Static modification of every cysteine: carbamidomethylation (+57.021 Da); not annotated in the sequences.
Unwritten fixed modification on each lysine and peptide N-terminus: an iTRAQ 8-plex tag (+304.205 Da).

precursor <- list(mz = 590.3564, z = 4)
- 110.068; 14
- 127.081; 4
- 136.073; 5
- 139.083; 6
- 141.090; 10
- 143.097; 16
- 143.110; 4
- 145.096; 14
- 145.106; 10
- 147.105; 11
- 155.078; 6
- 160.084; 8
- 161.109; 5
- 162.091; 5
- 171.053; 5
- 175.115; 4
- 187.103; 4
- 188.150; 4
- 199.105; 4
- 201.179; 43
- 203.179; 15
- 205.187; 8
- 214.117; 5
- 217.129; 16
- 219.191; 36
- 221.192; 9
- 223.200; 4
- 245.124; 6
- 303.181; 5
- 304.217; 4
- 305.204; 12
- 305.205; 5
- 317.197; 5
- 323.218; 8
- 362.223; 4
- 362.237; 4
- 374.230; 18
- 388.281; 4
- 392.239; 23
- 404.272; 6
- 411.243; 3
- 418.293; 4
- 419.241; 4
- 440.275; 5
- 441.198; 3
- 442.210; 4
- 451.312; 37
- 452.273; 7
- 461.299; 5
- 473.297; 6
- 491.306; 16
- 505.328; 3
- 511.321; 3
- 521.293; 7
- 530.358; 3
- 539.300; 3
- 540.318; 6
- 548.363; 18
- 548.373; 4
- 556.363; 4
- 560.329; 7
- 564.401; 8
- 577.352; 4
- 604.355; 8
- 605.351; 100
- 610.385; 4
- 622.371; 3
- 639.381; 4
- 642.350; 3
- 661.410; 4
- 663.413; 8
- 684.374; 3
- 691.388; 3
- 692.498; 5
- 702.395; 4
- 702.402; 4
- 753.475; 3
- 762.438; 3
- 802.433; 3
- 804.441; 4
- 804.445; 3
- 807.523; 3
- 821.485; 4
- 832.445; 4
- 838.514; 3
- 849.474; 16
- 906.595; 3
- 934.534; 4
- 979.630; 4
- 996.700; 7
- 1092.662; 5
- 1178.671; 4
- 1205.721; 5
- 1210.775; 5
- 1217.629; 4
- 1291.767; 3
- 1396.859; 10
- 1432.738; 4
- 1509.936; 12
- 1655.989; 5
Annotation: 451.312 -> y1 +K, 564.401 -> y2 +L, 996.700 -> y3 +K, 556.363 -> y4(2+) +D, 1210.775 -> y5 +V, 404.272 -> y5(3+), 663.413 -> y6(2+) +D, 1396.859 -> y7 +A, 1509.936 -> y8 +L, 934.534 -> y11(2+) +NPF, 392.239 -> b1 +S, 491.306 -> b2 +V, 605.351 -> b3 +N, 702.402 -> b4 +P, 849.474 -> b5 +F, 473.297 -> b2-H2O, 832.445 -> b5-NH3, 577.352 -> a3, 661.410 -> DKL internal
Sequence: SVNPFLADVDKLK - 99%
Precursor error: -5.2 ppm
Matched intensity: 34%
Bond coverage: 12 of 12
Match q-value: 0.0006
Protein: Cytoskeleton-associated protein 5 (Ckap5, A2AGT5)
Position in protein: 474-486
Protein's organism: Mus musculus
Precursor neutral mass: 2357.396 Da
Order not fixed by the main ion series: none

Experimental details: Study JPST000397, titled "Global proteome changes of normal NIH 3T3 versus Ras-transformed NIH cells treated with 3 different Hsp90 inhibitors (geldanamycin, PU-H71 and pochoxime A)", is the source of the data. Sample species: Mus musculus. Experimental condition: material: cultured fibroblast cells; time: 24 h treatment; medium: DMEM with 10% fetal bovine serum; mixed in run: normal NIH-3T3 and Ras-transformed NIH-3T3 cells treated with vehicle (DMSO), geldanamycin, PU-H71 or pochoxime A. The enzyme used for digestion was trypsin. MS used: TripleTOF 5600.